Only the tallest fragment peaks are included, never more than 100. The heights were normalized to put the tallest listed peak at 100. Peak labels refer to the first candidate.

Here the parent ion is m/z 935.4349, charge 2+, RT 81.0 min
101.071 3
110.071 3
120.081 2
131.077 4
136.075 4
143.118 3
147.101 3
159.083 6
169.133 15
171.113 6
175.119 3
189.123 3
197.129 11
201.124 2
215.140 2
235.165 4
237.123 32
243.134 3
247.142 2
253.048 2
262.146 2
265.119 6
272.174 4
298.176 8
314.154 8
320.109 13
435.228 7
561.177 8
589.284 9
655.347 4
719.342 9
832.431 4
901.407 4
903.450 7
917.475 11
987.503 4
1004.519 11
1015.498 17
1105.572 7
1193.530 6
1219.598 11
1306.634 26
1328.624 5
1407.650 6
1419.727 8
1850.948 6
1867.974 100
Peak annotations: y1+ (175.119) | y6+ (719.342) | y7+ (832.431) | y8+ (903.450) | y9+ (1004.519) | y10+ (1105.572) | y11+ (1219.598) | y12+ (1306.634) | y13+ (1419.727) | b2+ (171.113) | b3+ (320.109) | y9-NH3+ (987.503) | a2+ (143.118)
Best match: AVC[+45.9877]MLSNTTAIAEAWSR
Probability correct: 99%
Alternative assignments: nothing close
Modifications: methylthio (MMTS) blocking on C3
Molecular formula: C78H128N22O25S3
Error: -1.6 ppm
Intensity explained: 27%
Backbone bonds with an ion: 11 of 16
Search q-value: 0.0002
Residues the ladder does not order: A1-V2, A12-S16

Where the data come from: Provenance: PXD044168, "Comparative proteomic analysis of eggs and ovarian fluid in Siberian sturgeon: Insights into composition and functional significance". Sample from Acipenser baerii. The peptides result from digestion with trypsin. Instrument | Orbitrap Exploris 480.